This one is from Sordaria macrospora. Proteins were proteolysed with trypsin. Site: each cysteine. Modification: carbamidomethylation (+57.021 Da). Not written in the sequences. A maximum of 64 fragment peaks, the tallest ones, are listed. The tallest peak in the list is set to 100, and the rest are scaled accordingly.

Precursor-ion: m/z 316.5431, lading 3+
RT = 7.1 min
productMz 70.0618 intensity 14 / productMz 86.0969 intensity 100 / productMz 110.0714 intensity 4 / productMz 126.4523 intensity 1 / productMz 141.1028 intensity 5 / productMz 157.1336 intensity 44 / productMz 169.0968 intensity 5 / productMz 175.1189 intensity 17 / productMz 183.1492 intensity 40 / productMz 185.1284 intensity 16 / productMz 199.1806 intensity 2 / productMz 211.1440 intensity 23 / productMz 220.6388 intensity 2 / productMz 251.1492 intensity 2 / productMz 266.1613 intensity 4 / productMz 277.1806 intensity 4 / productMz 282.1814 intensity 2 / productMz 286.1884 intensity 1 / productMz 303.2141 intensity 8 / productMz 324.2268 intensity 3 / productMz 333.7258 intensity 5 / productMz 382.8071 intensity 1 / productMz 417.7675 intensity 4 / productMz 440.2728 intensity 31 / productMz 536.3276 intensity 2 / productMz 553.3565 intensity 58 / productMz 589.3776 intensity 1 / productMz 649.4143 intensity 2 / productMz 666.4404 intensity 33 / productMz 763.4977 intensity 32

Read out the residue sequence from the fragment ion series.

A precursor at m/z 316.5431 with charge 3+ means a neutral mass of 946.607 Da.

y series read C-terminus first; origin at water plus a proton (19.018):
y1 175.1189: +156.1011 = R
y2 303.2141: +128.0952 = K
y3 440.2728: +137.0587 = H
y4 553.3565: +113.0837 = L/I
y5 666.4404: +113.0839 = L/I
y6 763.4977: +97.0573 = P
Difference between MH+ and the last y ion: 184.12 = possibly A + L/I

Stepping through the b ions from the N-terminus, beginning from a proton (1.007):
b2 185.1284: +184.1211 = possibly A + L/I
b3 282.1814: +97.0530 = P

Reading, N- to C-terminus: <184.1211>PLLHKR (unresolved stretches are given as masses). L is written for L/I.

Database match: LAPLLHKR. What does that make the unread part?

- LA: calculated 184.121, observed 184.1211
Peptide mass: 946.608 Da (calculated).

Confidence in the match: 99%
Explained peaks: 175.12 = y1, 303.21 = y2, 440.27 = y3, 220.64 = y3++, 553.36 = y4, 277.18 = y4++, 666.44 = y5, 333.73 = y5++, 763.50 = y6, 417.77 = y7++, 185.13 = b2, 282.18 = b3, 286.19 = y2-NH3, 536.33 = y4-NH3, 649.41 = y5-NH3, 157.13 = a2, 141.10 = int AP-CO, 169.10 = int AP, 183.15 = int PL-CO, 211.14 = int PL, 251.15 = int LH, 266.16 = int HK, 324.23 = int PLL, 589.38 = int PLLHK, 86.10 = imm. L/I, 110.07 = imm. H